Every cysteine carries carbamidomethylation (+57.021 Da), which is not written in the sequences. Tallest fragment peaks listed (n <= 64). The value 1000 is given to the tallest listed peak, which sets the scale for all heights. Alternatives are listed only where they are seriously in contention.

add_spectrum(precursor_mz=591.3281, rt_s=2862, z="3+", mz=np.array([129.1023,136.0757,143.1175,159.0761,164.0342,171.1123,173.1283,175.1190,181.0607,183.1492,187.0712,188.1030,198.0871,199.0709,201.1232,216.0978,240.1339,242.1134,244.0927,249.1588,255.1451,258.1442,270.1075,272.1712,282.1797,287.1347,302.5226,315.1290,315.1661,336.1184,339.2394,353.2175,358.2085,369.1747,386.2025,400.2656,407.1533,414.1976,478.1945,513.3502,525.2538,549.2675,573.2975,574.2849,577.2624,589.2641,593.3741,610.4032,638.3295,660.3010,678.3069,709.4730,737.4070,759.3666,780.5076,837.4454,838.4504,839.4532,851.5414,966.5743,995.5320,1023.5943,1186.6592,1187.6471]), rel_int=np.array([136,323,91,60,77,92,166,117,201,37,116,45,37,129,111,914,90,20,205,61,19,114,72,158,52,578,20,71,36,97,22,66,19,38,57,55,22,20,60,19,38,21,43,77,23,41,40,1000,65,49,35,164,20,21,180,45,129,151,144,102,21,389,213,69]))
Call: SQAVSLYGDAAVPLKPR [0.99]
Theoretical neutral mass: 1770.9628 Da; Explained intensity: 79%; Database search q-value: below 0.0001; Neutral mass: 1770.962 Da; Order not shown by the fragments: S1-Q2, S5-L6
Fragment assignments: 175.12: y1, 272.17: y2, 400.27: y3, 513.35: y4, 610.40: y5, 709.47: y6, 780.51: y7, 851.54: y8, 966.57: y9, 1023.59: y10, 1186.66: y11, 216.10: b2, 287.13: b3, 386.20: b4, 255.15: y2-NH3, 593.37: y5-NH3, 198.09: b2-H2O, 199.07: b2-NH3, 270.11: b3-NH3, 369.17: b4-NH3, 188.10: a2, 358.21: a4, 143.12: int AV-CO, 159.08: int DA-CO, 171.11: int AV, 173.13: int SL-CO, 187.07: int DA, 201.12: int SL, 240.13: int AVS-H2O, 244.09: int GDA, 258.14: int AVS, 315.13: int GDAA, 336.12: int YGD, 339.24: int PLK, 407.15: int YGDA, 136.08: imm. Y

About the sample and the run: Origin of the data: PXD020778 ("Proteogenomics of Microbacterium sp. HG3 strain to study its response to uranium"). Organism(s): Microbacterium sp. The sample: strain: HG3. The sample was digested using trypsin. Run on Q Exactive HF.